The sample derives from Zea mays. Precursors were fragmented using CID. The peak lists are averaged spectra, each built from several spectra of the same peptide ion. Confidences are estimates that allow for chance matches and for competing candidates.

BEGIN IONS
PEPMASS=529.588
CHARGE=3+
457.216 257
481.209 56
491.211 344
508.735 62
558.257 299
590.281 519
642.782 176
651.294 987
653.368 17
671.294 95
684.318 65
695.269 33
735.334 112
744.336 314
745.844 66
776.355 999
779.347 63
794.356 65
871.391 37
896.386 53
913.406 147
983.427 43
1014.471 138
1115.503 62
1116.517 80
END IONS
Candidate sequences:
* VWWTTHWVGDSGR (very strong, 99%)
Backbone bonds with an ion: 8 of 12
Fragment ions: 491.211 [y5], 590.281 [y6], 776.355 [y7], 913.406 [y8], 457.216 [y8++], 1014.471 [y9], 1115.503 [y10], 558.257 [y10++], 651.294 [y11++], 744.336 [y12++], 896.386 [y8-NH3], 642.782 [y11-NH3++], 735.334 [y12-H2O++], 1116.517 [y10 isotope]